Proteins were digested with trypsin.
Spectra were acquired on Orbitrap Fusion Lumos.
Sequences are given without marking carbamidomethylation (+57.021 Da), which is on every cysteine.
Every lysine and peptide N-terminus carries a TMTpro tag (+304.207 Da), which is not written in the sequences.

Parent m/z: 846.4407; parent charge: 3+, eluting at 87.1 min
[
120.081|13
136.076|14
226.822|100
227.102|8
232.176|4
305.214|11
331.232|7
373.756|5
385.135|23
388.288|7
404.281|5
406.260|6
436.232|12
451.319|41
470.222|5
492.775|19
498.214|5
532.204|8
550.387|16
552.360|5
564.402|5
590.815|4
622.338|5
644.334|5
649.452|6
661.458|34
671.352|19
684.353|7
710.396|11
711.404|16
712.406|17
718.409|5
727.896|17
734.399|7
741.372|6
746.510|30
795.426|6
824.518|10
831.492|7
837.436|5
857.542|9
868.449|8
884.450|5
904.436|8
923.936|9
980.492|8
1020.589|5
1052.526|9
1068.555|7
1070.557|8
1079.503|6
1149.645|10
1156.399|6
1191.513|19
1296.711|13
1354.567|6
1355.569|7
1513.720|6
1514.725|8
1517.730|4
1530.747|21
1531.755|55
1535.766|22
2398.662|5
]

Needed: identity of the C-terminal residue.
Lysine, K.

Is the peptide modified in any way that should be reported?
Yes. To be listed: deamidation on N6.

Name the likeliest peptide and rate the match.
ESYGYN[Deamidated]GDYFLVYPIK (probable, 95%)

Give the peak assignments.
[(120.081, "immonium F"), (136.076, "immonium Y"), (305.214, "whole tag"), (331.232, "y3++"), (406.260, "a1+"), (451.319, "y1+"), (564.402, "y2+"), (661.458, "y3+"), (684.353, "b3+"), (741.372, "b4+"), (824.518, "y4+"), (904.436, "b5+"), (1052.526, "y15++"), (1191.513, "b8+"), (1354.567, "b9+"), (1355.569, "b9+ isotope")]

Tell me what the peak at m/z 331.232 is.
m/z 331.232 represents y3++, namely the last 3 residues (PIK), charge 2+.

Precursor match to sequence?
Computed m/z 846.4414, giving -0.8 ppm error.

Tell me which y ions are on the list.
y1, y2, y3, y4 and y15.